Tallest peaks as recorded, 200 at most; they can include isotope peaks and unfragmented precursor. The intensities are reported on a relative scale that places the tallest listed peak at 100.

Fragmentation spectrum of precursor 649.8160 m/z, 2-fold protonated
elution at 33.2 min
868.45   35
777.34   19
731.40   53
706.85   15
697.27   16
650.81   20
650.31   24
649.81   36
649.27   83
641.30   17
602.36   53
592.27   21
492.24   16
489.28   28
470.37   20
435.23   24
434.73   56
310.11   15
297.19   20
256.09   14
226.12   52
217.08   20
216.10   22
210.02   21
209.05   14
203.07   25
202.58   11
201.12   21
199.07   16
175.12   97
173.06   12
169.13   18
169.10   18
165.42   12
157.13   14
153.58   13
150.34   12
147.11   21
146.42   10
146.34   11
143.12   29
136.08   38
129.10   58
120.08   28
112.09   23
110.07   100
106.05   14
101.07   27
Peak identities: 101.07 is Imm-Q | 110.07 is Imm-H | 112.09 is Imm-R-NH3 | 175.12 is y1 | 201.12 is int(LS) | 203.07 is b2 | 434.73 is y7^2+ | 435.23 is y7^2+ isotope | 489.28 is y4 | 492.24 is y8^2+ | 602.36 is y5 | 641.30 is p-NH3^2+ | 649.81 is p^2+ | 650.31 is p^2+ isotope | 650.81 is p^2+ 2nd isotope | 697.27 is b6 | 731.40 is y6 | 868.45 is y7
Hits: {"SDLDHELSVQR": "almost certain"}
Modifications: none | Monoisotopic mass: 1297.6262 Da | Error: -6.8 ppm | Intensity explained: 50% | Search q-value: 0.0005 | From protein: Uncharacterized protein (NITMOv2_0252, A0A0K2G6U1) | Protein's organism: Nitrospira moscoviensis | Residues the ladder does not order: S1-D2, S8-Q10

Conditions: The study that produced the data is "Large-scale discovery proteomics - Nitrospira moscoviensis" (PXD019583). Source organism: Nitrospira moscoviensis. Sample details: run type: fraction series; strain: M-1; genome: NZ_CP011801.1; material: cells; medium: NOB mineral salts medium with nitrite; setting: membrane bioreactor, steady state; extract: soluble protein fraction, high pH reversed-phase fractionated; fraction: high pH fraction 3. The protein sample was treated with trypsin for digestion. Which instrument? Q Exactive.